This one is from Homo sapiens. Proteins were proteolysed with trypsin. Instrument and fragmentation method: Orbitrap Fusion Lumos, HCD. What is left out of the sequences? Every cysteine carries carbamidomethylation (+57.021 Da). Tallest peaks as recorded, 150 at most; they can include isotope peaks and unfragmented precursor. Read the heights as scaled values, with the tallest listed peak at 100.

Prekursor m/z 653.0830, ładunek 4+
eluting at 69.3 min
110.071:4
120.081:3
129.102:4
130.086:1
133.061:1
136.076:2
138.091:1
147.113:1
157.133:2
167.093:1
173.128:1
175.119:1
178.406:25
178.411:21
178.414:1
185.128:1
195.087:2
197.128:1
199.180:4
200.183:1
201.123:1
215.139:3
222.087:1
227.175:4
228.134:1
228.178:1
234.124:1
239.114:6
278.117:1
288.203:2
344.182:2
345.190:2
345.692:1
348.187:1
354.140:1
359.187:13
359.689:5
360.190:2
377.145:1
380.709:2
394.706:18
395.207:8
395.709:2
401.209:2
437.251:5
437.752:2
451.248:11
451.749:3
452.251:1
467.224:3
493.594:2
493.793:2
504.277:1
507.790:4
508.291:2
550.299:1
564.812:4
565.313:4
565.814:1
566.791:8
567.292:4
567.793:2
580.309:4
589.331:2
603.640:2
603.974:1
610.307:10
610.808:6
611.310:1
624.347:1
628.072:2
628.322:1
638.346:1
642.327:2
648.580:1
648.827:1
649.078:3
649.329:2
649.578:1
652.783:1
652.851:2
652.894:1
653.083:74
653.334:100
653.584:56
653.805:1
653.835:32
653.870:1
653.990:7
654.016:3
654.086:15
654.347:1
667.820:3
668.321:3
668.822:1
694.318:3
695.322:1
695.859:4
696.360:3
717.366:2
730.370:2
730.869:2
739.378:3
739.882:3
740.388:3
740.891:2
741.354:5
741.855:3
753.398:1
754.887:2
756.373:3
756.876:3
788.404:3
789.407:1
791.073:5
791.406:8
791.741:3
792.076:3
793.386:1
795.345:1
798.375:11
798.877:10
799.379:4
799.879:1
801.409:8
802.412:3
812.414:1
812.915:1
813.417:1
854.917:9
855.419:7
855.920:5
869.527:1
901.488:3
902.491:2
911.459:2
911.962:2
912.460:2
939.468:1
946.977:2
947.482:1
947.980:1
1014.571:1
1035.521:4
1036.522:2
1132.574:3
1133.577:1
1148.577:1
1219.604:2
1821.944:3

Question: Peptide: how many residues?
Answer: 23 residues.

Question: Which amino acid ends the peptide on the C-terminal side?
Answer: K, lysine.

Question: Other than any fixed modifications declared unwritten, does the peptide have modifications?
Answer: No, there is none to report.

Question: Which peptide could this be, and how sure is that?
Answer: THDILHAIINFDSPPHPDIQSNK 99%

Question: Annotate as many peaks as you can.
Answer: 110.071 = imm H; 120.081 = imm F; 129.102 = y(1)-H2O; 130.086 = y(1)-NH3; 147.113 = y(1); 157.133 = internal AI-CO; 185.128 = internal AI; 199.180 = internal IL-CO; 200.183 = internal IL-CO isotope; 227.175 = internal IL; 228.134 = internal IN; 228.178 = internal IL isotope; 239.114 = b(2); 348.187 = y(3); 354.140 = b(3); 359.187 = b(6)++; 359.689 = b(6)++ isotope; 360.190 = b(6)++ 2nd isotope; 377.145 = internal NFD; 394.706 = b(7)++; 395.207 = b(7)++ isotope; 395.709 = b(7)++ 2nd isotope; 401.209 = y(7)++; 451.248 = b(8)++; 451.749 = b(8)++ isotope; 452.251 = b(8)++ 2nd isotope; 467.224 = b(4); 507.790 = b(9)++; 508.291 = b(9)++ isotope; 564.812 = b(10)++; 565.313 = b(10)++ isotope; 565.814 = b(10)++ 2nd isotope; 566.791 = y(10)++; 567.292 = y(10)++ isotope; 567.793 = y(10)++ 2nd isotope; 580.309 = b(5); 589.331 = y(5); 603.640 = b(16)+++; 603.974 = b(16)+++ isotope; 610.307 = y(11)++; 610.808 = y(11)++ isotope; 611.310 = y(11)++ 2nd isotope; 638.346 = b(11)++; 648.580 = p-H2O++++; 648.827 = p-NH3++++; 649.078 = p-NH3++++ isotope; 649.329 = p-NH3++++ 2nd isotope; 649.578 = p-NH3++++ 3rd isotope; 653.083 = p++++; 653.334 = p++++ isotope; 653.584 = p++++ 2nd isotope; 653.835 = p++++ 3rd isotope; 667.820 = y(12)++; 668.321 = y(12)++ isotope; 668.822 = y(12)++ 2nd isotope; 695.859 = b(12)++; 696.360 = b(12)++ isotope; 717.366 = b(6); 730.370 = b(13)-H2O++; 730.869 = b(13)-NH3++; 739.378 = b(13)++; 739.882 = b(13)++ isotope; 740.388 = b(13)++ 2nd isotope; 740.891 = b(13)++ 3rd isotope; 741.354 = y(13)++; 741.855 = y(13)++ isotope; 788.404 = b(7); 789.407 = b(7) isotope; 791.073 = y(21)+++; 791.406 = y(21)+++ isotope; 791.741 = y(21)+++ 2nd isotope; 792.076 = y(21)+++ 3rd isotope; 798.375 = y(14)++; 798.877 = y(14)++ isotope; 799.379 = y(14)++ 2nd isotope; 799.879 = y(14)++ 3rd isotope; 801.409 = y(7); 802.412 = y(7) isotope; 854.917 = y(15)++; 855.419 = y(15)++ isotope; 855.920 = y(15)++ 2nd isotope; 901.488 = b(8); 902.491 = b(8) isotope; 911.459 = y(16)++; 911.962 = y(16)++ isotope; 912.460 = y(16)++ 2nd isotope; 946.977 = y(17)++; 947.482 = y(17)++ isotope; 947.980 = y(17)++ 2nd isotope; 1014.571 = b(9); 1035.521 = y(9); 1036.522 = y(9) isotope; 1132.574 = y(10); 1133.577 = y(10) isotope; 1219.604 = y(11)

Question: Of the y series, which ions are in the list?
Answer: y1, y3, y5, y7, y9, y10, y11, y12, y13, y14, y15, y16, y17 and y21.

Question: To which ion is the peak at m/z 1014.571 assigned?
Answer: m/z 1014.571: b(9), the first 9 residues (THDILHAII), charge 1+.